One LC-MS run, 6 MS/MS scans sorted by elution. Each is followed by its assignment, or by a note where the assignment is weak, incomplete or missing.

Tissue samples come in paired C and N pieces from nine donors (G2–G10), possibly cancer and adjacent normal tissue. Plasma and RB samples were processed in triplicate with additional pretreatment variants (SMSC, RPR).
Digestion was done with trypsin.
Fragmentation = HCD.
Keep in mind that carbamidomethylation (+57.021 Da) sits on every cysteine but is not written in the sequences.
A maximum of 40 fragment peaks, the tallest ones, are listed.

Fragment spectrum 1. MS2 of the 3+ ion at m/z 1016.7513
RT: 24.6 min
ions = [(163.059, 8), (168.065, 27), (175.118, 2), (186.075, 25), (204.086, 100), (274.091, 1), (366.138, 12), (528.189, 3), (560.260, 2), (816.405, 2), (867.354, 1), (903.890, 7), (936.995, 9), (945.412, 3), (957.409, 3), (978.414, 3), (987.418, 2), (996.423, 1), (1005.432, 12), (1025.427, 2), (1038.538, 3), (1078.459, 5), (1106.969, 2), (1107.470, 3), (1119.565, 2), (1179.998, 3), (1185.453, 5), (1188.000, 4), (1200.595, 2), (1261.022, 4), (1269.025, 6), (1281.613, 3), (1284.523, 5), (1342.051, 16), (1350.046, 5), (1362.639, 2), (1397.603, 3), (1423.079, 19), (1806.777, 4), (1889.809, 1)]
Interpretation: N(+1241.45)ASHLVCSACFGPCAR 90%
Theoretical neutral mass: 3047.2305 Da | Neutral mass: 3047.232 Da
Peak assignments: 168.065 (HexNAc-2H2O) | 175.118 (y1+) | 186.075 (HexNAc-H2O) | 204.086 (HexNAc) | 366.138 (HexHexNAc) | 528.189 (Hex2HexNAc) | 560.260 (y5+) | 867.354 (y7+) | 903.890 (Y0++) | 1005.432 (Y1++) | 1025.427 (y9+) | 1078.459 (Y1+Fuc++) | 1106.969 (Y2++) | 1107.470 (Y2++ isotope) | 1179.998 (Y2+Fuc++) | 1185.453 (y10+) | 1188.000 (Y3++) | 1269.025 (Y4++) | 1284.523 (y11+) | 1350.046 (Y5++) | 1397.603 (y12+) | 1806.777 (Y0+)

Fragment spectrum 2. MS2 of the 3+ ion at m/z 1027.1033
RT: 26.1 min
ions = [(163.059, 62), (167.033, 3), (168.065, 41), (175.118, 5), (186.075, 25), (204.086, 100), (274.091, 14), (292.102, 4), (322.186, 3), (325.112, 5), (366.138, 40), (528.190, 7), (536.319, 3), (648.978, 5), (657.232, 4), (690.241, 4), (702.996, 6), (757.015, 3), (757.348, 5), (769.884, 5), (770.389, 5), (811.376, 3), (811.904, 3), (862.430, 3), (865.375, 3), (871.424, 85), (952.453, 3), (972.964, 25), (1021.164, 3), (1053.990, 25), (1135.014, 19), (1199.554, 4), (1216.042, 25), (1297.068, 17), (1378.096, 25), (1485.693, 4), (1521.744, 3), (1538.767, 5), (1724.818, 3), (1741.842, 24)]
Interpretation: KQNNGAFNETLFR carrying about 1541 Da of N-glycan of unsettled composition 90%
Neutral mass: 3078.288 Da
Peak assignments: 168.065 (HexNAc-2H2O) | 175.118 (y1+) | 186.075 (HexNAc-H2O) | 204.086 (HexNAc) | 322.186 (y2+) | 366.138 (HexHexNAc) | 528.190 (Hex2HexNAc) | 536.319 (y4+) | 648.978 (Y2+++) | 702.996 (Y3+++) | 757.015 (Y4+++) | 757.348 (Y4+++ isotope) | 769.884 (Y0++) | 770.389 (Y0++ isotope) | 871.424 (Y1++) | 972.964 (Y2++) | 1053.990 (Y3++) | 1135.014 (Y4++) | 1216.042 (Y5++) | 1538.767 (Y0+) | 1741.842 (Y1+)

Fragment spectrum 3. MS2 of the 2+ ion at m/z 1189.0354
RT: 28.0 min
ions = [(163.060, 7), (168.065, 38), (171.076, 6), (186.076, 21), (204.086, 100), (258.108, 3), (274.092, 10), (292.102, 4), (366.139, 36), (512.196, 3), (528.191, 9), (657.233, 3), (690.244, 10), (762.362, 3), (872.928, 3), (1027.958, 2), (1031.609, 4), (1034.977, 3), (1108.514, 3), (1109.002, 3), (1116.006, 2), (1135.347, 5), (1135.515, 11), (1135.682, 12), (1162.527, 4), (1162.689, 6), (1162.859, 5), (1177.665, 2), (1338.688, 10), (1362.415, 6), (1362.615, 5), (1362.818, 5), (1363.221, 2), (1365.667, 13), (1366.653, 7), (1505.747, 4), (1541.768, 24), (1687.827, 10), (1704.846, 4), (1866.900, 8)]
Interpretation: no confident match
Neutral mass: 2376.056 Da

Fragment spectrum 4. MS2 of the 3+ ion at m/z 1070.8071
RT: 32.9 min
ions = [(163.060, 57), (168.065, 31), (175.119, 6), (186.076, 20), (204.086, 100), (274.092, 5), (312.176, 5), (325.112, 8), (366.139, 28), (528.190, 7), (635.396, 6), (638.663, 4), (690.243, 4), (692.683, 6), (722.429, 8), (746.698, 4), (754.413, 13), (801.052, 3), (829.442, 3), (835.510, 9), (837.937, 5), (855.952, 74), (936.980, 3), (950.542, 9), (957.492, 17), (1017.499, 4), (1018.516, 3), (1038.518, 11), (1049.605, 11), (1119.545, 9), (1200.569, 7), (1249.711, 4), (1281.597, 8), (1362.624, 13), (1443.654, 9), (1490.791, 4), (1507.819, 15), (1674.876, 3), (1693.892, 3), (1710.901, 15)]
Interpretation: NGSSIVDLSPLIHR with an N-glycan of about 1703 Da, composition not settled 90%
Neutral mass: 3209.399 Da
Peak assignments: 168.065 (HexNAc-2H2O) | 175.119 (y1+) | 186.076 (HexNAc-H2O) | 204.086 (HexNAc) | 312.176 (y2+) | 366.139 (HexHexNAc) | 528.190 (Hex2HexNAc) | 635.396 (y5+) | 638.663 (Y2+++) | 692.683 (Y3+++) | 722.429 (y6+) | 746.698 (Y4+++) | 754.413 (Y0++) | 835.510 (y7+) | 855.952 (Y1++) | 950.542 (y8+) | 957.492 (Y2++) | 1038.518 (Y3++) | 1049.605 (y9+) | 1119.545 (Y4++) | 1200.569 (Y5++) | 1249.711 (y11+) | 1507.819 (Y0+) | 1710.901 (Y1+)

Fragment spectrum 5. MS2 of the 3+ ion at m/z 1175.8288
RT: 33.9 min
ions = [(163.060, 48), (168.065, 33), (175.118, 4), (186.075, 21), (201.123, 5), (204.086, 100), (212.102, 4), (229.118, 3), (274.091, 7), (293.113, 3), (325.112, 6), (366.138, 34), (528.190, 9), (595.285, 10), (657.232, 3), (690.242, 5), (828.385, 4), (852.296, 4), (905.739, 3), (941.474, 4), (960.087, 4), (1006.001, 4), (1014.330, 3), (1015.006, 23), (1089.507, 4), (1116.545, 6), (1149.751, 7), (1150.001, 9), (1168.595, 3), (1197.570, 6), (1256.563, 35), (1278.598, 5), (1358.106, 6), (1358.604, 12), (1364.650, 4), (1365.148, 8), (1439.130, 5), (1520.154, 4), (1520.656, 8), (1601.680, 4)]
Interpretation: unidentified
Neutral mass: 3524.465 Da

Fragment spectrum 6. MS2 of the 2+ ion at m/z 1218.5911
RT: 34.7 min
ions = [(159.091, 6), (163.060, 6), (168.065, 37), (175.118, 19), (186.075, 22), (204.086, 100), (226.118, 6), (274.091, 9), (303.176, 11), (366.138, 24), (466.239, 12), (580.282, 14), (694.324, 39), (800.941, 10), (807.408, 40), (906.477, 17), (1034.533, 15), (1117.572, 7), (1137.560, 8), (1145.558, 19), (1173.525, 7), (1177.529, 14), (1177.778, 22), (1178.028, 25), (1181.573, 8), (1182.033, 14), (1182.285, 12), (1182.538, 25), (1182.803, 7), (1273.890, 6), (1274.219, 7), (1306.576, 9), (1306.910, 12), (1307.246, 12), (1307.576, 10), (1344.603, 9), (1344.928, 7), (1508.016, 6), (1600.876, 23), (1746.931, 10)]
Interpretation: not identified
Neutral mass: 2435.168 Da